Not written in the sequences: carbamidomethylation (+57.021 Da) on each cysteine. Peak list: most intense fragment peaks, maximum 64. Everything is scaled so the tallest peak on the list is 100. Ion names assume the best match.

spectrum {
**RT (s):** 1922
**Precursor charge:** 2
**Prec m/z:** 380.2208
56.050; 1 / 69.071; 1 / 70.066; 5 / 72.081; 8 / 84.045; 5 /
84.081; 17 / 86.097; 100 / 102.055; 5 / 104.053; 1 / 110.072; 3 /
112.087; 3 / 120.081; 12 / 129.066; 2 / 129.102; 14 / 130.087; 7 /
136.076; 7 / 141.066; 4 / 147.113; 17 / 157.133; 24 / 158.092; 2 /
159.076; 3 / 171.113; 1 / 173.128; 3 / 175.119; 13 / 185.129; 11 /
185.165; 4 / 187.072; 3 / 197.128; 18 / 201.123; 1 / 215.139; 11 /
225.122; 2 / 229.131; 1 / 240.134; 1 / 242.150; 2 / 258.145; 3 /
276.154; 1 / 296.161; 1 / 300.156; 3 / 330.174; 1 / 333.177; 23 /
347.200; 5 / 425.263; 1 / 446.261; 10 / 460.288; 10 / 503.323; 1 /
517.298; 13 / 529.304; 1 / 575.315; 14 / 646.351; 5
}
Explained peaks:
86.097  L/I immonium
112.087  R-17 immonium
157.133  a2
158.092  y1-17
159.076  int(AD-28)
175.119  y1
185.129  b2
187.072  int(AD)
197.128  int(LT-18)
215.139  int(LT)
229.131  y2-17
300.156  b3
330.174  y3-17
347.200  y3
460.288  y4
575.315  y5
646.351  y6
Putative peptide: LADLTAR
Estimated probability: 0.99
Other possibilities: n/a
Modifications: none
Molecular formula: C32H58N10O11
Calculated mass: 758.4287 Da
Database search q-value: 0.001
Protein: Hypoxia up-regulated protein 1 (DPMN_127647, A0A9D4GY04)
Residues: 718-724
Protein's organism: Dreissena polymorpha
Stretches of unproven order: T5-A6

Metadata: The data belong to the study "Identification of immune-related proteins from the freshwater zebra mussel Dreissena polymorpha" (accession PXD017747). The analysed material came from Dreissena polymorpha. Protease used: trypsin. Which instrument? Q Exactive HF.